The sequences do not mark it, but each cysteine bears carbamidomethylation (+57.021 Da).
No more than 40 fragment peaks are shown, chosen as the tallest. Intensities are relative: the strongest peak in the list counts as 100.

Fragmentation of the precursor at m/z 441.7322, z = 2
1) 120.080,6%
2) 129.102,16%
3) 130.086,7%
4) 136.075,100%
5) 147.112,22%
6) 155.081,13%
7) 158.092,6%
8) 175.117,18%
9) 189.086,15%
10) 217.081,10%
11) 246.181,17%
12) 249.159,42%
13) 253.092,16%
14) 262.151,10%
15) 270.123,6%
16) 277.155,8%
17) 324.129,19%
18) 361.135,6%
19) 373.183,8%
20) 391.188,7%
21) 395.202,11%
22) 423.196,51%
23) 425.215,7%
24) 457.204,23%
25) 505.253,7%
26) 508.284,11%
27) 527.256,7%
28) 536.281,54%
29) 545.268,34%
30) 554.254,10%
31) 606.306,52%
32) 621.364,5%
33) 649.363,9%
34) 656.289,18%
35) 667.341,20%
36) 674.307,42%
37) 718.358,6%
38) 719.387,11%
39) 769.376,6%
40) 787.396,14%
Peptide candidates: {"YLTSGDVK": "98%"}
Mods: none
Formula: C39H63N9O14
Calculated mass: 881.4494 Da
Error: +0.5 ppm
Bond coverage: 5 of 7
Source protein: Maestro heat-like repeat-containing protein family member 1 homolog (hpo-27, K8ERU3)
Residues: 1136-1143
Taxon: Caenorhabditis elegans
Measured neutral mass: 881.450 Da
Order not fixed by the main ion series: S4-D6
Peak labels: 129.102: y1-H2O, 130.086: y1-NH3, 136.075: imm(Y), 147.112: y1, 246.181: y2, 249.159: a2, 277.155: b2, 361.135: int TSGD, 505.253: y5, 606.306: y6, 719.387: y7

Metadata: In terms of species, the sample is from Caenorhabditis elegans. The proteins had been digested by trypsin. Instrument: Orbitrap Exploris 480; fragmentation: HCD.